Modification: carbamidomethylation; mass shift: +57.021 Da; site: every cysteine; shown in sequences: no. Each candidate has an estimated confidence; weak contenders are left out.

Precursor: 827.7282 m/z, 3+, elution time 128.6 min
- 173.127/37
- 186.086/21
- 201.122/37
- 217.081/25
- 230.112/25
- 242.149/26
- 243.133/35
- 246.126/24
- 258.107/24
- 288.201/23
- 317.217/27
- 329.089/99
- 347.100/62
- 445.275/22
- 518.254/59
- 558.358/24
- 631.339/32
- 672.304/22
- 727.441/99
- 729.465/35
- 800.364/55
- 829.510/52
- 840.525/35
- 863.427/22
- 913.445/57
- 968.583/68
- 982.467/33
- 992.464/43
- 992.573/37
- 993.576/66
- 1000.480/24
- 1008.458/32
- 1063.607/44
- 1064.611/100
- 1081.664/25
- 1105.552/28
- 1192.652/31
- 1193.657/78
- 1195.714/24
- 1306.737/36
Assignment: ATTHFNQLSM(ox)TQLETMINQEK
Conf.: 90%
Mods: oxidation on M10; Elemental formula: C104H169N29O37S2; Calculated monoisotopic mass: 2480.1676 Da; Mass error: -1.9 ppm; Neutral mass: 2480.163 Da; Residues whose order the peaks leave open: A1-N6, M10-Q12, T15-M16, N18-K21
Labelled peaks:
y4+ 518.254
y5+ 631.339
b6+ 672.304
b7+ 800.364
y7+ 863.427
b8+ 913.445
b17++ 982.467
y8+ 992.464
b9+ 1000.480
y9+ 1105.552
Another precursor seems to contribute: SIEQNIQLPAALLSR (2+), giving b2+ 201.122, y7+ 727.441, y8+ 840.525, y9+ 968.583, y10+ 1081.664, y11+ 1195.714

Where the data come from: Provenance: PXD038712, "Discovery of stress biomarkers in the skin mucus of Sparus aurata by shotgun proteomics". Organism: Sparus aurata. Conditions of this sample: material: skin mucus; treatment: hypoxia. Digestion was done with trypsin. Measurements were performed with Q Exactive as the instrument.